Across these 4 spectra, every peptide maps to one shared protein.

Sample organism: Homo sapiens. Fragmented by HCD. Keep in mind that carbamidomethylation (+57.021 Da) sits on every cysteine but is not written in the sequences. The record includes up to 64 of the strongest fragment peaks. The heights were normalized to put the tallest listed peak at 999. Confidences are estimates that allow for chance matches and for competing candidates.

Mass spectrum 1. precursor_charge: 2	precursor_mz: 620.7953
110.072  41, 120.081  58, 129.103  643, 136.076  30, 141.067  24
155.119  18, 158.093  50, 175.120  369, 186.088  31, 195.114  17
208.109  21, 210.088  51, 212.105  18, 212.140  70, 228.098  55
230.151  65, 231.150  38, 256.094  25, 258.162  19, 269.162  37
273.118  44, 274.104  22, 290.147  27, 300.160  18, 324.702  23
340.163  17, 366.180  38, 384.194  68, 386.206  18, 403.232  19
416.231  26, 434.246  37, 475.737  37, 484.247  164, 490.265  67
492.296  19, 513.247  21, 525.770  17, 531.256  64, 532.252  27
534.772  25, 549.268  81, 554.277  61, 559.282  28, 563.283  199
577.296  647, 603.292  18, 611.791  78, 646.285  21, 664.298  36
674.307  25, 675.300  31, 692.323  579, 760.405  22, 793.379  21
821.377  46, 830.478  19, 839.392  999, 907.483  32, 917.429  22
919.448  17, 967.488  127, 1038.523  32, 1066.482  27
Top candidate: DGTKFDSSLDR 99%
Assigned peaks:
* 839.392 = y7
* 577.296 = y5
* 692.323 = y6
* 175.120 = y1
* 563.283 = y10++
* 484.247 = y8++
* 967.488 = y8
* 549.268 = b5
* 611.791 = precursor-H2O++
* 212.140 = int. TK-H2O
* 384.194 = b4-H2O
* 490.265 = y4
* 230.151 = int. TK
* 531.256 = b5-H2O
* 554.277 = y10-H2O++
* 120.081 = imm F
* 158.093 = y1-NH3
* 821.377 = y7-H2O
* 273.118 = y2-NH3
* 475.737 = y8-NH3++
* 664.298 = b6
* 675.300 = y6-NH3
* 559.282 = y5-H2O
* 290.147 = y2
* 1066.482 = b10
* 674.307 = y6-H2O
* 534.772 = y9++
* 256.094 = b3-H2O
* 274.104 = b3
* 646.285 = b6-H2O
* 403.232 = y3
* 386.206 = y3-NH3
* 525.770 = y9-H2O++

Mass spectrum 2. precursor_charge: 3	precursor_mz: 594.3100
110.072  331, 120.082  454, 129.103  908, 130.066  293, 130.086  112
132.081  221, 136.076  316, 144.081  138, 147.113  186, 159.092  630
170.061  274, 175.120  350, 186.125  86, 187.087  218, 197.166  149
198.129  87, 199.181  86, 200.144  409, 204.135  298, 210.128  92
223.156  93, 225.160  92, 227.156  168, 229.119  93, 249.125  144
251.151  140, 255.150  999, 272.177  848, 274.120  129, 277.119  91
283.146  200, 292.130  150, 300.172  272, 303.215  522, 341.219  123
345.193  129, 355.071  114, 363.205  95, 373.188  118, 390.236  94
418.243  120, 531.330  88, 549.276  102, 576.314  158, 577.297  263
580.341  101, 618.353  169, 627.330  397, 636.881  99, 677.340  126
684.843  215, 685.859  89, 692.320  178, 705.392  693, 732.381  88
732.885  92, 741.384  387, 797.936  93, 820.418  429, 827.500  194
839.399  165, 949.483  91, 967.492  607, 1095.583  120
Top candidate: WLLDGTKFDSSLDRK 90%
Assigned peaks:
* 129.103 = y1-H2O
* 272.177 = a2
* 705.392 = y6
* 159.092 = imm W
* 967.492 = y8
* 303.215 = y2
* 120.082 = imm F
* 820.418 = y7
* 627.330 = y11++
* 741.384 = y13++
* 300.172 = b2
* 684.843 = y12++
* 147.113 = y1
* 618.353 = y5
* 418.243 = y3
* 1095.583 = y9
* 130.086 = y1-NH3
* 229.119 = int. LD
* 732.885 = y13-H2O++ isotope
* 949.483 = y8-H2O
* 531.330 = y4
* 732.381 = y13-H2O++

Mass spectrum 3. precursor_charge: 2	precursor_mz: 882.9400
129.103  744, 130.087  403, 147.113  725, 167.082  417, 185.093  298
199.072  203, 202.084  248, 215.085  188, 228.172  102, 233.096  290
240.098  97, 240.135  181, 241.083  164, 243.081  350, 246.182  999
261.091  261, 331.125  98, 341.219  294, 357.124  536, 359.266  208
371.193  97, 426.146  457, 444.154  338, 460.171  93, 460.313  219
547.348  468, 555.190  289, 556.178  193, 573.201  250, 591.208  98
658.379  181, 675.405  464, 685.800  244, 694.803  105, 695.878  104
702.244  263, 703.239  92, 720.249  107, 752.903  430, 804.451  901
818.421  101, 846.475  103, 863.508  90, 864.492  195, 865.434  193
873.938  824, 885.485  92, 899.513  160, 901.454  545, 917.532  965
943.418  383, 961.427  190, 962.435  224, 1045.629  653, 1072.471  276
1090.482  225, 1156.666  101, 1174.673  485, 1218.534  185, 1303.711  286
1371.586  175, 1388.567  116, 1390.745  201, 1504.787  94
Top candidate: EMNSEEKLEQSTIVK 99%
Assigned peaks:
* 246.182 = y2
* 917.532 = y8
* 804.451 = y7
* 873.938 = precursor-H2O++
* 129.103 = y1-H2O
* 147.113 = y1
* 1045.629 = y9
* 357.124 = b3-H2O
* 1174.673 = y10
* 547.348 = y5
* 675.405 = y6
* 752.903 = y13++
* 130.087 = y1-NH3
* 943.418 = b8-H2O
* 243.081 = b2-H2O
* 444.154 = b4-H2O
* 233.096 = a2
* 1303.711 = y11
* 1072.471 = b9-H2O
* 702.244 = b6-H2O
* 261.091 = b2
* 573.201 = b5-H2O
* 202.084 = int. NS
* 1090.482 = b9
* 962.435 = b8 isotope
* 460.313 = y4
* 359.266 = y3
* 1390.745 = y12
* 961.427 = b8
* 1218.534 = b10
* 658.379 = y6-NH3
* 899.513 = y8-H2O
* 720.249 = b6
* 694.803 = b12-H2O++
* 695.878 = y12++
* 228.172 = y2-H2O
* 1156.666 = y10-H2O
* 818.421 = y14++
* 591.208 = b5
* 331.125 = int. NSE
* 371.193 = int. LEQ
* 1504.787 = y13
* 460.171 = int. NSEE

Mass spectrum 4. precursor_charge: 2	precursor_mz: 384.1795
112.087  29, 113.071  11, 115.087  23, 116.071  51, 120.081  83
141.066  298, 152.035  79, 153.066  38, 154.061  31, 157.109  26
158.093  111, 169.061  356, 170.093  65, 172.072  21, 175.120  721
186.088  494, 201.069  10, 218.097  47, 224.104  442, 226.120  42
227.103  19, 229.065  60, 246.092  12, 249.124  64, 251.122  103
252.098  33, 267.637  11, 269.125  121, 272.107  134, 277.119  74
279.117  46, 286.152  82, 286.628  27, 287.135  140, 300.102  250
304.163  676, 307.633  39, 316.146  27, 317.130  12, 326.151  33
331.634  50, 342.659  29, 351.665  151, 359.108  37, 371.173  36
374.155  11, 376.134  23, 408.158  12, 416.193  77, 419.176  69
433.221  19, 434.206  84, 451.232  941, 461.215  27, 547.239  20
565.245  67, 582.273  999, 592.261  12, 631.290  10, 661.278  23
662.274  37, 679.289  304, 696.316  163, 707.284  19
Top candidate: ANMFER 99%
Assigned peaks:
* 582.273 = y4
* 451.232 = y3
* 175.120 = y1
* 304.163 = y2
* 186.088 = b2
* 169.061 = b2-NH3
* 679.289 = y5-NH3
* 300.102 = b3-NH3
* 696.316 = y5
* 287.135 = y2-NH3
* 158.093 = a2
* 251.122 = int. MF-CO
* 434.206 = y3-NH3
* 120.081 = imm F
* 286.152 = y2-H2O
* 277.119 = int. FE
* 565.245 = y4-NH3
* 249.124 = int. FE-CO
* 218.097 = int. NM-CO
* 279.117 = int. MF
* 112.087 = imm R-NH3
* 157.109 = y1-H2O
* 433.221 = y3-H2O
* 408.158 = int. MFE
* 246.092 = int. NM
* 317.130 = b3

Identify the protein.
Peptidyl-prolyl cis-trans isomerase FKBP4 (FKBP4, Q02790).

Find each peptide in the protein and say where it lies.
WLLDGTKFDSSLDRK (60-74), DGTKFDSSLDR (63-73), EMNSEEKLEQSTIVK (260-274), ANMFER (412-417).

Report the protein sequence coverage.
36 of 459 residues covered (8%).